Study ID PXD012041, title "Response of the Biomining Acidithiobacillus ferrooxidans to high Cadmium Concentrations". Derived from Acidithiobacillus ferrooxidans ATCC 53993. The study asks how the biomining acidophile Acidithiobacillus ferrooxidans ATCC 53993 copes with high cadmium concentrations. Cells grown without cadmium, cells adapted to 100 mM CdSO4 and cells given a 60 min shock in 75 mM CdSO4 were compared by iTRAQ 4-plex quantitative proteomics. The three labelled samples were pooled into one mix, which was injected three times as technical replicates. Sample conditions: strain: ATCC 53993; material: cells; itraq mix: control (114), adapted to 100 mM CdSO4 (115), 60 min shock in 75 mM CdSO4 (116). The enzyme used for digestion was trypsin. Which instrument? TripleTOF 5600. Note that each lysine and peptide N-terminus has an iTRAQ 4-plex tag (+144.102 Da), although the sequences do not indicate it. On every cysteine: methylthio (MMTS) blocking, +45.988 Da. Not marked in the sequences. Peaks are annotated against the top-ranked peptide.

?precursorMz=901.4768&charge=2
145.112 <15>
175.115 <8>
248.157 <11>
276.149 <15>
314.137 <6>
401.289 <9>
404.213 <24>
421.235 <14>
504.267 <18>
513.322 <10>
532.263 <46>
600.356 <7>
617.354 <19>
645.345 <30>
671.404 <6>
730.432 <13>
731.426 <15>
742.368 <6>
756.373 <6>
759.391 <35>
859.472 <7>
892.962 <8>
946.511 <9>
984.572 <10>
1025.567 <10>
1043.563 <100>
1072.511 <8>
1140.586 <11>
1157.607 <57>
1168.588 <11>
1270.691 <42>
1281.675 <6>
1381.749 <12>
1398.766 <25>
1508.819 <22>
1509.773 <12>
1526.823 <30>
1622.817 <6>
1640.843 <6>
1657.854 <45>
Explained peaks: 175.12 is y1, 248.16 is a1, 276.15 is b1, 401.29 is y3, 404.21 is b2, 421.24 is y7-H2O^2, 504.27 is a3, 532.26 is b3, 617.35 is y5, 645.35 is b4, 730.43 is y6, 742.37 is b5-NH3, 759.39 is b5, 859.47 is y7, 892.96 is p-NH3^2, 946.51 is y8, 1025.57 is y9-H2O, 1043.56 is y9, 1072.51 is b8, 1140.59 is y10-NH3, 1157.61 is y10, 1168.59 is b9-NH3, 1270.69 is y11, 1381.75 is y12-NH3, 1398.77 is y12, 1508.82 is y13-H2O, 1509.77 is y13-NH3, 1526.82 is y13
Assignment: MQQLNPSEISELIR
Posterior probability: 99%
PTMs: only the fixed ones | Molecular formula: C74[13C]3H132N21[15N]O25S | Calculated mass: 1800.9526 Da | Error: -7.5 ppm | Matched intensity: 82% | Cleavages seen: 11 of 13 | Protein's organism: Acidithiobacillus ferrooxidans